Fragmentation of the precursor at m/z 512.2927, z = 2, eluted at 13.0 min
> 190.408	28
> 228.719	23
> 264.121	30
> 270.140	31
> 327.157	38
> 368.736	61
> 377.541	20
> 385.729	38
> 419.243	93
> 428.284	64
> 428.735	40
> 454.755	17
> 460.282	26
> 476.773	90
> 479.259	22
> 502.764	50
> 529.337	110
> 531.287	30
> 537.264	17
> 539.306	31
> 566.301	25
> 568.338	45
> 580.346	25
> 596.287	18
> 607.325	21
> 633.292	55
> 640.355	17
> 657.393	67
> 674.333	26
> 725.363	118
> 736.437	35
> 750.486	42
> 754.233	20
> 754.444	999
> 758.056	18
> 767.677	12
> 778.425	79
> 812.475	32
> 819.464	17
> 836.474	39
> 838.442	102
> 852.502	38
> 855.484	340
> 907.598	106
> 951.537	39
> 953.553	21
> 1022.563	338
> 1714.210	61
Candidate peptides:
* APTPQTPLAK (0.99)
Monoisotopic mass: 1022.5760 Da
Precursor error: -5.1 ppm
Explained intensity: 51%
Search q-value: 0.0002
Protein match: BAG domain-containing protein (PDIGIT_LOCUS6119, A0A9W4UB68)
Organism: Periconia digitata
Observed mass: 1022.571 Da
Peak labels: 428.284 [y4], 529.337 [y5], 657.393 [y6], 754.444 [y7], 855.484 [y8], 476.773 [y9++], 270.140 [b3], 640.355 [y6-NH3], 736.437 [y7-H2O], 419.243 [y8-H2O++]

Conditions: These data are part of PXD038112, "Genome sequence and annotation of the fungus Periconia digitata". Organism: Periconia digitata. Recorded for this sample: strain: Y3 (CNCM I-4278); material: mycelium. The digesting enzyme was trypsin. Acquisition was done on timsTOF Pro.